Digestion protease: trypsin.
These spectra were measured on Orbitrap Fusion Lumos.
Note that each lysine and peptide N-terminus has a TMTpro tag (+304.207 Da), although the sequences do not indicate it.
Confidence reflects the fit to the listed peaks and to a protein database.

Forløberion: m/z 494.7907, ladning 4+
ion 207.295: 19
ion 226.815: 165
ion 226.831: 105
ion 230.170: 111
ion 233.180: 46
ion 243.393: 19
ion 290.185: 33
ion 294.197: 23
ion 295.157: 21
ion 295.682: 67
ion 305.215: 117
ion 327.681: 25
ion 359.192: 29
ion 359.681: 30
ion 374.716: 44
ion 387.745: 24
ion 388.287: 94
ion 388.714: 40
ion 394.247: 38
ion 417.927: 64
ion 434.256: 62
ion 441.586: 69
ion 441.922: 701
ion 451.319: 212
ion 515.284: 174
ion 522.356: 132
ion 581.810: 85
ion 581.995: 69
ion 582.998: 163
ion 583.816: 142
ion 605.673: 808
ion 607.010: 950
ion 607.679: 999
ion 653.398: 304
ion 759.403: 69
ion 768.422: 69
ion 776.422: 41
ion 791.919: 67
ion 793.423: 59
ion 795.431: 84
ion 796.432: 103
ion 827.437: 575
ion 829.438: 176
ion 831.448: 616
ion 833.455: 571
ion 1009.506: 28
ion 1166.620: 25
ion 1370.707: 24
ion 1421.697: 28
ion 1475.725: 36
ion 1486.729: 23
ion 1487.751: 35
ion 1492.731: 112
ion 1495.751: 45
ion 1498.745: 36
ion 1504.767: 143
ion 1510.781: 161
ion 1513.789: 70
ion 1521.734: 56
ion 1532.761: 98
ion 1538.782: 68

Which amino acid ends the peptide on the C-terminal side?
Lysine, written K.

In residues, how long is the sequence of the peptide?
9 residues.

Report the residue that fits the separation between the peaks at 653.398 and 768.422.
The step is 115.024; aspartate (D) has residue mass 115.027 and matches it.

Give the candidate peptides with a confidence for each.
ERGEKDMAK (prob. 99%)

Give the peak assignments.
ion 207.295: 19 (?)
ion 226.815: 165 (?)
ion 226.831: 105 (?)
ion 230.170: 111 (?)
ion 233.180: 46 (?)
ion 243.393: 19 (?)
ion 290.185: 33 (?)
ion 294.197: 23 (?)
ion 295.157: 21 (?)
ion 295.682: 67 (b2^2+)
ion 305.215: 117 (intact tag)
ion 327.681: 25 (?)
ion 359.192: 29 (?)
ion 359.681: 30 (?)
ion 374.716: 44 (?)
ion 387.745: 24 (?)
ion 388.287: 94 (?)
ion 388.714: 40 (b4^2+)
ion 394.247: 38 (?)
ion 417.927: 64 (?)
ion 434.256: 62 (b1)
ion 441.586: 69 (?)
ion 441.922: 701 (b6^3+)
ion 451.319: 212 (y1)
ion 515.284: 174 (?)
ion 522.356: 132 (y2)
ion 581.810: 85 (?)
ion 581.995: 69 (?)
ion 582.998: 163 (?)
ion 583.816: 142 (?)
ion 605.673: 808 (?)
ion 607.010: 950 (?)
ion 607.679: 999 (?)
ion 653.398: 304 (y3)
ion 759.403: 69 (?)
ion 768.422: 69 (y4)
ion 776.422: 41 (b4)
ion 791.919: 67 (?)
ion 793.423: 59 (?)
ion 795.431: 84 (?)
ion 796.432: 103 (?)
ion 827.437: 575 (?)
ion 829.438: 176 (?)
ion 831.448: 616 (?)
ion 833.455: 571 (?)
ion 1009.506: 28 (?)
ion 1166.620: 25 (?)
ion 1370.707: 24 (?)
ion 1421.697: 28 (?)
ion 1475.725: 36 (?)
ion 1486.729: 23 (?)
ion 1487.751: 35 (?)
ion 1492.731: 112 (?)
ion 1495.751: 45 (?)
ion 1498.745: 36 (?)
ion 1504.767: 143 (?)
ion 1510.781: 161 (?)
ion 1513.789: 70 (?)
ion 1521.734: 56 (?)
ion 1532.761: 98 (?)
ion 1538.782: 68 (?)